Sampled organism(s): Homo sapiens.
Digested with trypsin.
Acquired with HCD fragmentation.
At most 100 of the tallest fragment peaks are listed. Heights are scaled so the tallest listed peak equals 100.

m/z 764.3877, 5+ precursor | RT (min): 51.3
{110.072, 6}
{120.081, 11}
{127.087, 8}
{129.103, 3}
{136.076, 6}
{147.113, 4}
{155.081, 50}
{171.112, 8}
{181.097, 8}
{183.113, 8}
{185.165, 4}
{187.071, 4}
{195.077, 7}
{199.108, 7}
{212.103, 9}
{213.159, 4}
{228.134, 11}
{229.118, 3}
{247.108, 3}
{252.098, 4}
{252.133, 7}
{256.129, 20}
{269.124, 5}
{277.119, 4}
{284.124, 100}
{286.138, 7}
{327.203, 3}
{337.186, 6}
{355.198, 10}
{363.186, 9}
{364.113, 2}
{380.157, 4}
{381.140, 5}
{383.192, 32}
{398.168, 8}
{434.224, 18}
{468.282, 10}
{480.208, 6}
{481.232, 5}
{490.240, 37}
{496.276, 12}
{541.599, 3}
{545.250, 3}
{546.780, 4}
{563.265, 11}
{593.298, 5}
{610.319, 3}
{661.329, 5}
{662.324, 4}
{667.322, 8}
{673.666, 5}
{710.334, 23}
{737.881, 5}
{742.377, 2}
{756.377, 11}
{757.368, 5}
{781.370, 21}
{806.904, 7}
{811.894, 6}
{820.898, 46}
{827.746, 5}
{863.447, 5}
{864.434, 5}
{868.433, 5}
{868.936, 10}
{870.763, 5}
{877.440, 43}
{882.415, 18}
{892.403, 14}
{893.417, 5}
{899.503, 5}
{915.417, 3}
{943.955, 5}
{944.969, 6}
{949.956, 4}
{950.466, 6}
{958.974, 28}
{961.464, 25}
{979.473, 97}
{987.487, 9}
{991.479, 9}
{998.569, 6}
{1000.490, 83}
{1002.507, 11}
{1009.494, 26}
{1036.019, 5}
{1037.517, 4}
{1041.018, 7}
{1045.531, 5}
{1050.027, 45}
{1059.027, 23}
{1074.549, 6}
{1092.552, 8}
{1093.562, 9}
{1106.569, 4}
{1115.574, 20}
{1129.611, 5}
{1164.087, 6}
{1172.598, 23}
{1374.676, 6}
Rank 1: LGTIRPSSSVMNMHEIYTVLNPGEVLPTAFEASEK
Assignment confidence: 99%
Mass error: -1.2 ppm
Share of listed intensity explained: 81%
Cleavages seen: 22 of 34
Observed mass: 3816.902 Da
Stretches of unproven order: L1-G2, T3-S9, N12-M13, P22-V25, S33-E34
Fragment assignments: internal PGE = 284.124, y9 = 979.473, b18-H2O 2+ = 1000.490, internal PG = 155.081, b15 2+ = 820.898, b19-H2O 2+ = 1050.027, b16 2+ = 877.440, y9 2+ = 490.240, internal PGEV = 383.192, b17 2+ = 958.974, b18 2+ = 1009.494, y9-H2O = 961.464, y6 = 710.334, b19 2+ = 1059.027, b21 2+ = 1172.598, y7 = 781.370, b20 2+ = 1115.574, y8 = 882.415, y4 = 434.224, internal PGEVL = 496.276, internal LN = 228.134, b14 2+ = 756.377, y5 = 563.265, immonium F = 120.081, b16-NH3 2+ = 868.936, y3 = 363.186, y10 isotope = 1093.562, internal NP = 212.103, y10 = 1092.552, internal NPGE = 398.168, internal PT-H2O = 181.097, b2 = 171.112, internal PG-CO = 127.087, internal GEV = 286.138, internal PT = 199.108, b10 = 998.569, b21-NH3 2+ = 1164.087, b13 = 1374.676, b17-NH3 2+ = 950.466, y10-H2O = 1074.549, immonium Y = 136.076, immonium H = 110.072, b15-H2O 2+ = 811.894, y14 2+ = 737.881, b16-H2O 2+ = 868.433, internal NPG = 269.124, y9-H2O 2+ = 481.232, b11 = 1129.611, b9 = 899.503, b20-H2O 2+ = 1106.569, internal GE = 187.071, y1 = 147.113, b17-H2O 2+ = 949.956, internal FE = 277.119, internal VL-CO = 185.165, y10 2+ = 546.780, internal VL = 213.159, internal EV = 229.118, y5-H2O = 545.250, y1-H2O = 129.103, internal VLN = 327.203